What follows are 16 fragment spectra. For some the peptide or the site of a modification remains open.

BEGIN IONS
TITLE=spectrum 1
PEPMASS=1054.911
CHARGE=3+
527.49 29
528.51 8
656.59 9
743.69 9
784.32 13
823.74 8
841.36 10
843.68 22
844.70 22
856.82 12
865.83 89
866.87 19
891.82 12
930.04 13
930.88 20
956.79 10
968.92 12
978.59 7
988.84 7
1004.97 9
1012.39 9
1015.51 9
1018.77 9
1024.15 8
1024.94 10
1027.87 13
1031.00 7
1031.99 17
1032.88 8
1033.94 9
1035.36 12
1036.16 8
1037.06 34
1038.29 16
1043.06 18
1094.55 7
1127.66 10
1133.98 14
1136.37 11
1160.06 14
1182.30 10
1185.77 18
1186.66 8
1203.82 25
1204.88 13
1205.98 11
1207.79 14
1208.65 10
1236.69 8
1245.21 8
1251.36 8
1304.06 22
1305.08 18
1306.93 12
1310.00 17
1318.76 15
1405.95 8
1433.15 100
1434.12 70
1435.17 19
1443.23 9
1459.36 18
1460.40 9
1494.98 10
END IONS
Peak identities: 527.49 is y5, 656.59 is y6, 743.69 is y7, 844.70 is y8, 1207.79 is y11, 1306.93 is y12, 1405.95 is y13, 865.83 is y17++, 930.04 is y18++, 1015.51 is y20++, 1136.37 is y22++, 891.82 is b9, 1004.97 is b10, 1133.98 is b11, 1304.06 is b13, 1433.15 is b14, 1160.06 is b23++, 528.51 is y5 M+1, 1208.65 is y11 M+1, 1305.08 is b13 M+1, 1434.12 is b14 M+1
Best candidate: QVILGPLGILEGLEPGGIVVDM[+15.9949]TTSEPALAR via the M+1 peak
Conf.: 0.80
Other possibilities: Q[+0.9840]VILGPLGILEGLEPGGIVVDM[+15.9949]TTSEPALAR (confidence 0.05)

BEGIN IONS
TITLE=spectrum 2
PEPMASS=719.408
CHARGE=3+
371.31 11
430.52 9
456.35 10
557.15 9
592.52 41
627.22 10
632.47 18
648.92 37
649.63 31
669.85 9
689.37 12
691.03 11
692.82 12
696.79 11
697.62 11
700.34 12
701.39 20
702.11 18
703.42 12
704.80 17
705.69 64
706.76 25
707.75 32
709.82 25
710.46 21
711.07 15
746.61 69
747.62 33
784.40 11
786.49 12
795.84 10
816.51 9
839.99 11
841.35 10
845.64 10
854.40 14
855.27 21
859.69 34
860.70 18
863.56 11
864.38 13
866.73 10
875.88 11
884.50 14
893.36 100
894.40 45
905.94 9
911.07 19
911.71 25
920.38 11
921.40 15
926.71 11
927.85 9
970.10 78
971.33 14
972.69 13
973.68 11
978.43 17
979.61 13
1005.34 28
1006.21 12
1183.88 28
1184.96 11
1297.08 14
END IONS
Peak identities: 430.52 is y4, 632.47 is y6, 746.61 is y7, 859.69 is y8, 972.69 is y9, 893.36 is y17++, 978.43 is y19++, 371.31 is b4, 557.15 is b11++, 1183.88 is b12, 592.52 is b12++, 1297.08 is b13, 648.92 is b13++, 705.69 is b14++, 863.56 is b17++, 920.38 is b18++, 1005.34 is b20++, 696.79 is b14-H2O++, 747.62 is y7 M+1, 860.70 is y8 M+1, 1184.96 is b12 M+1
Best candidate: LSGLPPETVFAALLNDSLVAK via the M+1 peak
Conf.: 0.85
Other possibilities: something unlisted (confidence 0.15)
Chemical formula: C99H163N23O30
Calculated monoisotopic mass: 2154.1936 Da
Matched intensity: 45%
Order taken from the database: L1-S2, G3-L4, P5-A11, D16-S17, V19-A20

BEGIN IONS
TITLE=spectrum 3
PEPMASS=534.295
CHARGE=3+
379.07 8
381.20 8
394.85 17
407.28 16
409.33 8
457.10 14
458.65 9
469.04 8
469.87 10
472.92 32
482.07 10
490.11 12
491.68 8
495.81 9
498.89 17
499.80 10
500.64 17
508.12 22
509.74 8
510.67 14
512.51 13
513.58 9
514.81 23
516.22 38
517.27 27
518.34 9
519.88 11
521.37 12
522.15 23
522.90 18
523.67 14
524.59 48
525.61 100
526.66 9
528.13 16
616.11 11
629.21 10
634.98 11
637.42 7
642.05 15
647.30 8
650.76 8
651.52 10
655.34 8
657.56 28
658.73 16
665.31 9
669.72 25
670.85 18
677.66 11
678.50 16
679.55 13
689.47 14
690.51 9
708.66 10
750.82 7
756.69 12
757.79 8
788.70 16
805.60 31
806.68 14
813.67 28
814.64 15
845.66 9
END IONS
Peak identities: 657.56 is y6, 756.69 is y7, 379.07 is y7++, 813.67 is y8, 457.10 is y9++, 689.47 is b5, 788.70 is b6, 845.66 is b7, 472.92 is b8++, 658.73 is y6 M+1, 757.79 is y7 M+1, 814.64 is y8 M+1
Best candidate: KW[+31.9898]ITQVGVENIGPK
Conf.: 0.75
Other possibilities: something unlisted (confidence 0.25)

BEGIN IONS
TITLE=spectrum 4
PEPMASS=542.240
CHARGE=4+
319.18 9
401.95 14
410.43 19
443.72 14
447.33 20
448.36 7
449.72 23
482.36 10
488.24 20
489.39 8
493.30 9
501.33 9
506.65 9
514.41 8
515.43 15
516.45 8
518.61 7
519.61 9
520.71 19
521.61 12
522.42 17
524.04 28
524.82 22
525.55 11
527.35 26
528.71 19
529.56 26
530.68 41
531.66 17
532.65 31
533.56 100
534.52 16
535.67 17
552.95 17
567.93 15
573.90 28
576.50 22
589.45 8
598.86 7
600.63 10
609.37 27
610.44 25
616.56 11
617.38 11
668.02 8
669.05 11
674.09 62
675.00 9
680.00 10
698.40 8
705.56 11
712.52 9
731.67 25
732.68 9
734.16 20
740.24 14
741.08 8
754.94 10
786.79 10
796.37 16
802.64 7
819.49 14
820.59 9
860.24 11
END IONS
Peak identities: 319.18 is y3, 447.33 is y4, 576.50 is y5, 819.49 is y7, 552.95 is b9++, 609.37 is b10++, 860.24 is b14++, 802.64 is y7-NH3, 674.09 is b11++ or b17+++, 731.67 is b12++ or b6, 448.36 is y4 M+1, 820.59 is y7 M+1
Best candidate: EKEESKDEELEDQEQGDK via the M+1 peak
Conf.: 0.98
Chemical formula: C86H137N23O42
Calculated monoisotopic mass: 2163.9291 Da
Matched intensity: 21%
Species: Selaginella moellendorffii
Order taken from the database: E1-E9, D12-Q13, G16-K18

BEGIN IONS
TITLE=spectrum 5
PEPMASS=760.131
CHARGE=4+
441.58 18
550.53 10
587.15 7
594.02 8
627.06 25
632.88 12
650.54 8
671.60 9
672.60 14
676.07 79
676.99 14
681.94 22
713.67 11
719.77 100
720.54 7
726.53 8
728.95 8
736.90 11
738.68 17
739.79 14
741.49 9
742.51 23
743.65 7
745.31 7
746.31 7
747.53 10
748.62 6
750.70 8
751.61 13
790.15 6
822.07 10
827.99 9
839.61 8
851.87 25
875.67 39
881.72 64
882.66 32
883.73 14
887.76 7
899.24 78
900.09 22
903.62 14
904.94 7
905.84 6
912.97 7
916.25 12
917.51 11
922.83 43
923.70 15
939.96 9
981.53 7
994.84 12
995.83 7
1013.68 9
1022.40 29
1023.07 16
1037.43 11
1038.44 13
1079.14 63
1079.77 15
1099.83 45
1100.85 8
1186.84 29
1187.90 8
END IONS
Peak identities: none
Best candidate: not identified

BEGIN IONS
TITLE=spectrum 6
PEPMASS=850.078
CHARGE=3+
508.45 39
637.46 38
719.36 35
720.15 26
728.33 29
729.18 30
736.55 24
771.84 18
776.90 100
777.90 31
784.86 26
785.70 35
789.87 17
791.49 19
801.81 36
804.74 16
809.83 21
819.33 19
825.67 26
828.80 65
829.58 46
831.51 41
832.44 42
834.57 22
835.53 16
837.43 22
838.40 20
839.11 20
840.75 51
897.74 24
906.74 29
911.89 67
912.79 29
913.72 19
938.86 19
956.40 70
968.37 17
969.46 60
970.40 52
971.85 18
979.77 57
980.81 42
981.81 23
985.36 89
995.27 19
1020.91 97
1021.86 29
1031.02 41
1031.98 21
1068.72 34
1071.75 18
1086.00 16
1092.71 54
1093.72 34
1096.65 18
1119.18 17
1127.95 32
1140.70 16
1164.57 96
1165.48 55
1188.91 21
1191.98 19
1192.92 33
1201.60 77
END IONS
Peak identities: 508.45 is y4, 637.46 is y5, 736.55 is y6, 1092.71 is y9, 789.87 is y14++, 1140.70 is b11, 728.33 is b14++, 784.86 is b15++, 906.74 is b17++, 956.40 is b18++, 1020.91 is b19++, 1127.95 is b21++, 897.74 is b17-H2O++, 1093.72 is y9 M+1
Best candidate: VKEDNPDDGGIESVLDQVETLM[+15.9949]K via the M+1 peak
Conf.: 0.90
Other possibilities: VKEDNPDDGGIESVLDQ[+0.9840]VETLM[+15.9949]K (confidence 0.10)
Chemical formula: C106H175N27O43S
Calculated monoisotopic mass: 2546.2058 Da
Matched intensity: 23%
Species: Selaginella moellendorffii
Order taken from the database: V1-G9, G10-I11, E12-V14, D16-Q17, T20-L21, M22-K23

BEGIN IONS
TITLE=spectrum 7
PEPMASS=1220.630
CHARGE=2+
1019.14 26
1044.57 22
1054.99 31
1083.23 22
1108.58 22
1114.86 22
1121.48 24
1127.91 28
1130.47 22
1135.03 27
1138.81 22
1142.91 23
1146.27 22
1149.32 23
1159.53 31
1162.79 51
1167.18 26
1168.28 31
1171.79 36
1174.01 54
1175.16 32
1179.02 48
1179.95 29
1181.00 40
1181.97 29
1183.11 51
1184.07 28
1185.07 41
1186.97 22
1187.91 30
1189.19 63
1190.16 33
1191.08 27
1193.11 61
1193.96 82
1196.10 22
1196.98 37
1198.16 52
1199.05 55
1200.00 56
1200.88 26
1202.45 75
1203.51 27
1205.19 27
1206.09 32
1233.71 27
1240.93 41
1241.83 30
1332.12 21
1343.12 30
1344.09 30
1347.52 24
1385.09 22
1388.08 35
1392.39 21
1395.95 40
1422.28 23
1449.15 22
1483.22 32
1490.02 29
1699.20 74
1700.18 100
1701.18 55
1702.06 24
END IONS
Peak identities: 1054.99 is y10, 1240.93 is y12, 1388.08 is y13, 1699.20 is y16, 1199.05 is b11, 1385.09 is b13, 1241.83 is y12 M+1
Best candidate: ELLLAAEPITFGEGSAYVTDVSR via the M+2 peak
Conf.: 0.40
Other possibilities: something unlisted (confidence 0.60)

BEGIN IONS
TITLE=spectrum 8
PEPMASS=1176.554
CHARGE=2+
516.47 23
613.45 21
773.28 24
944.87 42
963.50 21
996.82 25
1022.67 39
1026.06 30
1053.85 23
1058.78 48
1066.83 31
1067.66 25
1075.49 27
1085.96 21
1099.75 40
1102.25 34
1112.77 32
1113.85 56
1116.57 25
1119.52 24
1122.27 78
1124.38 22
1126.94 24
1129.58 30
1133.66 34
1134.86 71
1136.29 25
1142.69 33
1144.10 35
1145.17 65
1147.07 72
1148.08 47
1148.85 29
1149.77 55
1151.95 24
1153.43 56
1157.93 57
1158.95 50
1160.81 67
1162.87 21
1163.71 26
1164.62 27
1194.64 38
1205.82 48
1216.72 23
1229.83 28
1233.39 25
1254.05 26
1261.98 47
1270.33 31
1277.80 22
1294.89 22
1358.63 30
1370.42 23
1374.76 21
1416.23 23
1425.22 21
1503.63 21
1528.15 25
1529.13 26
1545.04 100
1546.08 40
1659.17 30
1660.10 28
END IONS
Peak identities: 516.47 is y5, 1058.78 is y10, 1205.82 is y11, 1545.04 is y14, 773.28 is y14++, 1659.17 is y15, 1026.06 is y18++, 1294.89 is b11, 613.45 is y6-H2O, 1277.80 is b11-NH3, 944.87 is y9 or y17++, 1546.08 is y14 M+1, 1660.10 is y15 M+1
Best candidate: AETYTQNPELFNELAN[+0.9840]GQSPK
Conf.: 0.55
Other possibilities: AETYTQNPELFN[+0.9840]ELANGQSPK (confidence 0.05); something unlisted (confidence 0.40)

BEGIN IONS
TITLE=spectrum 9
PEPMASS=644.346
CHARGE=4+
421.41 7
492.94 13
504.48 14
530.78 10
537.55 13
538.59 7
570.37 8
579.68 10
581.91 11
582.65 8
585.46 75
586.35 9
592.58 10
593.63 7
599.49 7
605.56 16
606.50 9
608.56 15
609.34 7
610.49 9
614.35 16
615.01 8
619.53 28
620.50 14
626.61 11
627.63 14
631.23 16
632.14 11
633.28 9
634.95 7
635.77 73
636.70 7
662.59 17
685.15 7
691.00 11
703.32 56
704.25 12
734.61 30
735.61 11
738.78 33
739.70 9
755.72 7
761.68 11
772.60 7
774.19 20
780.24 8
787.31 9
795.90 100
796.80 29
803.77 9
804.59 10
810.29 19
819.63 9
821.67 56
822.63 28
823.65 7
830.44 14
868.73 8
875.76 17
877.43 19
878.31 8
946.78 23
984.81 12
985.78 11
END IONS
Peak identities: 504.48 is y4, 605.56 is y5, 734.61 is y6, 821.67 is y7, 984.81 is y8, 582.65 is b11++, 703.32 is b13++, 738.78 is b14++, 795.90 is b15++, 585.46 is y10++ or b16+++, 735.61 is y6 M+1, 822.63 is y7 M+1
Best candidate: KIIDAIHN[+0.9840]GSLLEANYSETPIFK
Conf.: 0.65
Other possibilities: KIIDAIHNGSLLEANYSETPIFK via the M+1 peak (confidence 0.15); something unlisted (confidence 0.20)

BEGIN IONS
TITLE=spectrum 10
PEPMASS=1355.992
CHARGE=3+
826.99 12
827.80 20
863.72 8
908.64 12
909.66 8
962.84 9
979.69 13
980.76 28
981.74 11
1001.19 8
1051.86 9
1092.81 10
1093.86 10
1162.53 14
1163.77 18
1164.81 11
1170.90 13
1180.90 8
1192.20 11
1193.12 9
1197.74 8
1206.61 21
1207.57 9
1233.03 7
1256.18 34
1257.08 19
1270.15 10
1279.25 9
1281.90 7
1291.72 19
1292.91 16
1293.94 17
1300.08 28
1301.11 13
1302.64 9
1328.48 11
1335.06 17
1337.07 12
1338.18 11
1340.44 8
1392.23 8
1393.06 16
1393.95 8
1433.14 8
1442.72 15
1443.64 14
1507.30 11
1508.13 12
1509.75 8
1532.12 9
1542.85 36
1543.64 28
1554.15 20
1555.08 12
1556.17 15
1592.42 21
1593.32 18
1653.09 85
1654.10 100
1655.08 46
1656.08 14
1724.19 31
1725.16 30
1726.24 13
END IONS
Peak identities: 908.64 is y6, 979.69 is y7, 1092.81 is y8, 1163.77 is y9, 1393.06 is y12, 1556.17 is y13, 1653.09 is y14, 1724.19 is y15, 1300.08 is y23++, 1392.23 is y25++, 1542.85 is y28++, 980.76 is b9, 1051.86 is b10, 1180.90 is b11, 1281.90 is b12, 1554.15 is b15, 1337.07 is b25++, 863.72 is b8-H2O, 1162.53 is b22-H2O++, 962.84 is b9-H2O or y7-NH3, 909.66 is y6 M+1, 981.74 is b9 M+1, 1164.81 is y9 M+1, 1393.95 is y12 M+1, 1555.08 is b15 M+1, 1654.10 is y14 M+1
Best candidate: GAM[+15.9949]EYTIVVAETANSPATLQ[+0.9840]YLAPYTGAALAEYFMYR via the M+2 peak
Conf.: 0.80
Other possibilities: GAM[+15.9949]EYTIVVAETAN[+0.9840]SPATLQYLAPYTGAALAEYFMYR via the M+2 peak (confidence 0.10)
Species: Selaginella moellendorffii

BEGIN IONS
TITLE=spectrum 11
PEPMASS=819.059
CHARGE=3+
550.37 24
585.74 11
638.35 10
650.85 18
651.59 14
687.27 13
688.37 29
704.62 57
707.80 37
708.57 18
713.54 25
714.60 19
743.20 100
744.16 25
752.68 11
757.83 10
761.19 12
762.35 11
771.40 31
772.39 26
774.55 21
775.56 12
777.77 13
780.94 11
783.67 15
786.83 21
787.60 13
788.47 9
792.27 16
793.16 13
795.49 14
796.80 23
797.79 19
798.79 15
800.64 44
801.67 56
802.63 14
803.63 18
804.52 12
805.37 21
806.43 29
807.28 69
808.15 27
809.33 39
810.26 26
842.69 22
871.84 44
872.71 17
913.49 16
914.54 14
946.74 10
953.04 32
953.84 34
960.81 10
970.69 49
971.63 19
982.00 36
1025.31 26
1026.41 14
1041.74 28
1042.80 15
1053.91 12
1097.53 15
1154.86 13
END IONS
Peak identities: 550.37 is y6, 713.54 is y7, 842.69 is y8, 913.49 is y9, 970.69 is y10, 1041.74 is y11, 1154.86 is y12, 960.81 is y19++, 707.80 is b12++, 743.20 is b13++, 771.40 is b14++, 807.28 is b15++, 871.84 is b16++, 953.04 is b17++, 1025.31 is b19++, 1053.91 is b20++, 971.63 is y10 M+1, 1042.80 is y11 M+1
Best candidate: KYQDEGHDTIILAGAEYGSGSSR via the M+1 peak
Conf.: 0.95
Chemical formula: C104H160N30O39
Calculated monoisotopic mass: 2453.1459 Da
Matched intensity: 38%
Order taken from the database: K1-D4, E5-I11, G18-S19, S21-R23

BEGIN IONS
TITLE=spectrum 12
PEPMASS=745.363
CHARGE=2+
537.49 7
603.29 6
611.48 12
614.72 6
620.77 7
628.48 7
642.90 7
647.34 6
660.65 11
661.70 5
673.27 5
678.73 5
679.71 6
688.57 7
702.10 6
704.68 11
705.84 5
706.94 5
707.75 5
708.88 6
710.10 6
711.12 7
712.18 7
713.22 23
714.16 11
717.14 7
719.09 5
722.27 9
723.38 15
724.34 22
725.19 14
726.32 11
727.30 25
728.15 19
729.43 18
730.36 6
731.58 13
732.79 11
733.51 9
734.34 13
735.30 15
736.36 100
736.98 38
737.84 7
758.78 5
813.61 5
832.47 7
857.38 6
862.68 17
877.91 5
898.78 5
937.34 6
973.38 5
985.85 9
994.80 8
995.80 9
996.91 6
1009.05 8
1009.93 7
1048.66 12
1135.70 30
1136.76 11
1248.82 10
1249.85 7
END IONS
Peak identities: 537.49 is y4, 862.68 is y7, 1048.66 is y9, 1135.70 is y10, 1248.82 is y11, 628.48 is b6, 611.48 is b6-NH3, 736.36 is p-H2O++, 1136.76 is y10 M+1, 1249.85 is y11 M+1
Best candidate: QLISGELPDGW[+31.9898]DK
Conf.: 0.35
Other possibilities: something unlisted (confidence 0.65)

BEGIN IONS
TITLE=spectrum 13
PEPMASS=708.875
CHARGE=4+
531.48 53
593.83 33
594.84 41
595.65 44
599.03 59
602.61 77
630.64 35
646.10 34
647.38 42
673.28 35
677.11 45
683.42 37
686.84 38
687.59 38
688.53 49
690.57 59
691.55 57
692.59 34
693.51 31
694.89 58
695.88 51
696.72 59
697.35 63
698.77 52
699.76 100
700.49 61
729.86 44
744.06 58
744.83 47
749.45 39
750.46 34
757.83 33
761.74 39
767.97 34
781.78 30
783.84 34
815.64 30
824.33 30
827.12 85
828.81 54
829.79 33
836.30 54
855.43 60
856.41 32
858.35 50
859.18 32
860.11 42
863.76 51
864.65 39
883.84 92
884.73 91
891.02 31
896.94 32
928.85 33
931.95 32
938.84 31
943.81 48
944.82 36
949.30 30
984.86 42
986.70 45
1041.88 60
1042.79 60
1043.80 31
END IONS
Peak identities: 531.48 is y5, 602.61 is y6, 863.76 is y8, 943.81 is y17++, 836.30 is b15++, 984.86 is b18++, 1041.88 is b19++
Best candidate: IKPSVGHEPFQLYSSPSLNFAGVIDK via the M+2 peak
Conf.: 0.20
Other possibilities: IKPSVGHEPFQLYSSPSLN[+0.9840]FAGVIDK via the M+1 peak (confidence 0.05); something unlisted (confidence 0.75)

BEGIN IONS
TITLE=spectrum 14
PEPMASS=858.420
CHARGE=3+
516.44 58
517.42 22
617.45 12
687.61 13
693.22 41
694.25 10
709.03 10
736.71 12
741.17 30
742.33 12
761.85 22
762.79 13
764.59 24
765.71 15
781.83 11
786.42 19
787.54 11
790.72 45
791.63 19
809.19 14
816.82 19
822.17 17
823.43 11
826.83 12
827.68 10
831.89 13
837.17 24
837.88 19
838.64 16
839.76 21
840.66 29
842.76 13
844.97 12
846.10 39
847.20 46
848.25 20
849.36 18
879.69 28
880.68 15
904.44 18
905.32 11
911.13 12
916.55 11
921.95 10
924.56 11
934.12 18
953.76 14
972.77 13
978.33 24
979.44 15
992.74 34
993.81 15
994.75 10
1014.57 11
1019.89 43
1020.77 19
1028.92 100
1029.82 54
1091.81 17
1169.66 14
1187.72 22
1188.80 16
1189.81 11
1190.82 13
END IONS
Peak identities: 516.44 is y4, 617.45 is y5, 764.59 is y6, 879.69 is y7, 992.74 is y8, 1091.81 is y9, 1190.82 is y10, 693.22 is y12++, 736.71 is y13++, 1187.72 is b10, 741.17 is b13++, 790.72 is b14++, 847.20 is b15++, 978.33 is b17++, 1028.92 is b18++, 1169.66 is b10-H2O, 1019.89 is b18-H2O++, 517.42 is y4 M+1, 765.71 is y6 M+1, 880.68 is y7 M+1, 993.81 is y8 M+1, 1188.80 is b10 M+1
Best candidate: VYYHSDGYDSPPVVIDFTPPFR via the M+2 peak
Conf.: 0.90
Chemical formula: C122H167N27O35
Calculated monoisotopic mass: 2570.2118 Da
Matched intensity: 48%
Order taken from the database: V1-D9, P19-R22

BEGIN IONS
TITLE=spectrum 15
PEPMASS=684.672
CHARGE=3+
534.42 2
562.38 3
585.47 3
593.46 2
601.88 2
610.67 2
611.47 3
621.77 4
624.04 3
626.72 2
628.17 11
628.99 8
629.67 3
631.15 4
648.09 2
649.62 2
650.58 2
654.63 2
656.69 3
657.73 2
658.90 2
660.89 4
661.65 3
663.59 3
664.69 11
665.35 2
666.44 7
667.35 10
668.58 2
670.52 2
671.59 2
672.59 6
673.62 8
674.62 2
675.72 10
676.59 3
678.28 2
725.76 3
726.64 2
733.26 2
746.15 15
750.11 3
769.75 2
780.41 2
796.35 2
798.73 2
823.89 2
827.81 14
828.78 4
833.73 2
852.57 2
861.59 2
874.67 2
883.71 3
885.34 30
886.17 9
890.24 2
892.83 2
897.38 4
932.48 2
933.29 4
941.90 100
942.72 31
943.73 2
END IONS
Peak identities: 664.69 is y11++, 746.15 is y12++, 941.90 is y15++, 628.17 is y15+++, 562.38 is b5, 796.35 is b7, 667.35 is y5-H2O, 827.81 is y13++ or b14-H2O++, 885.34 is y14++ or b15++
Best candidate: AVLDYYASLWNANW[+3.9949]PHK
Conf.: 0.20
Other possibilities: AVLDYYASLW[+3.9949]NANWPHK (confidence 0.15); something unlisted (confidence 0.65)

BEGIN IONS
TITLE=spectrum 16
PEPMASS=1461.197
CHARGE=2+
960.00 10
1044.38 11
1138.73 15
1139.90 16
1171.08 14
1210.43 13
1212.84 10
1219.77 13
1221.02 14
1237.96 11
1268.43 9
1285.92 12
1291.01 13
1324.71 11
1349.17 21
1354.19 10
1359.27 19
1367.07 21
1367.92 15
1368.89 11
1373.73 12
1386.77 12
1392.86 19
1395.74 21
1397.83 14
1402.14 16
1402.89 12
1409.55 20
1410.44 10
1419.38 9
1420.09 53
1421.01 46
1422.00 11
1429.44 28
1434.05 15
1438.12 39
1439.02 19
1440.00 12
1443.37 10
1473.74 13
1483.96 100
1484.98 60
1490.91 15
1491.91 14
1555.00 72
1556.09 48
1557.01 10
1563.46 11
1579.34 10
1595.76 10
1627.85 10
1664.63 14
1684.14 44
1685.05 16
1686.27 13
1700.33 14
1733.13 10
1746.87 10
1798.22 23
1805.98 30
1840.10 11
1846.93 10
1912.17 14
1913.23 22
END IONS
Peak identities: 1138.73 is y10, 1285.92 is y11, 1386.77 is y12, 1483.96 is y13, 1555.00 is y14, 1684.14 is y15, 1912.17 is y17, 1237.96 is b10, 1367.07 is b11, 1438.12 is b12, 1219.77 is b10-H2O, 1420.09 is b12-H2O, 1367.92 is b11 M+1, 1421.01 is b12-H2O M+1, 1439.02 is b12 M+1, 1484.98 is y13 M+1, 1556.09 is y14 M+1, 1685.05 is y15 M+1
Best candidate: WVLVNSFYDLEAPTFDFM[+15.9949]ASELGPR via the M+1 peak
Conf.: 0.65
Other possibilities: something unlisted (confidence 0.35)

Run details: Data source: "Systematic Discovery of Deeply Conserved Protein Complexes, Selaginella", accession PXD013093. The sample is from Selaginella moellendorffii. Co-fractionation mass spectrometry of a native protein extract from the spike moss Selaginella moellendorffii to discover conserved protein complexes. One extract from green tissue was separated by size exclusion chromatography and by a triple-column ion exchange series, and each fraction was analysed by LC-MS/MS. Proteins were proteolysed with trypsin. Mass spectrometer used: Orbitrap Fusion Lumos. Fragments were measured at unit resolution, so match them within 0.5 m/z.